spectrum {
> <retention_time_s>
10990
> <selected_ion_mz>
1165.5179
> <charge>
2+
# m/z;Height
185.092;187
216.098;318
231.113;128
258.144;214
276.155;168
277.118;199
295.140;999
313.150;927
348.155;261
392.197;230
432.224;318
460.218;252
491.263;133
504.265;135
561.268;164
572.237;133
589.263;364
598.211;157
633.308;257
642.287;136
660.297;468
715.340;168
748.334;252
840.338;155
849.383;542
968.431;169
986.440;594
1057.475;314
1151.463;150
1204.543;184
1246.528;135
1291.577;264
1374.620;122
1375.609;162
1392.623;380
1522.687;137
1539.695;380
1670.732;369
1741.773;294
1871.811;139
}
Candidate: PSQFEAMFTSFAHTDEDLEK
Assignment confidence: highly likely, 90%
Other possibilities: SPQFEAMFTSFAHTDEDLEK - less likely, 10%
These differ by one swap of neighbours.
PTMs: none
Molecular formula: C103H148N24O36S
Calculated monoisotopic mass: 2329.0209 Da
Precursor mass error: +0.2 ppm
Intensity explained: 86%
Source protein: Glutamate-1-semialdehyde 2,1-aminomutase (hemL, Q8KAQ7)
Position in protein: 398-417
Observed mass: 2329.021 Da
Peaks accounted for (top candidate): 295.140: b3-H2O | 313.150: b3 | 986.440: y8 | 849.383: y7 | 660.297: b6 | 1392.623: y12 | 1539.695: y13 | 1670.732: y14 | 589.263: b5 | 432.224: a4 | 216.098: int. SQ | 1057.475: y9 | 1741.773: y15 | 1291.577: y11 | 348.155: int. FEA | 633.308: y5 | 748.334: y6 | 460.218: b4 | 258.144: y2-H2O | 277.118: int. FE | 185.092: b2 | 1204.543: y10 | 968.431: y8-H2O | 276.155: y2 | 561.268: a5 | 1375.609: y12-NH3 | 642.287: b6-H2O | 504.265: y4 | 572.237: b5-NH3 | 1374.620: y12-H2O

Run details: Source organism: Chlorobaculum tepidum TLS. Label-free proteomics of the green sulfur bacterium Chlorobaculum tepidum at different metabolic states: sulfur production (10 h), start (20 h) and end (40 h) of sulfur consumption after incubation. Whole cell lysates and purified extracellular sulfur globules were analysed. The sample: material: whole cell lysate; time: 20 hours post incubation. Proteins were subjected to digestion with trypsin. Ions fragmented via HCD.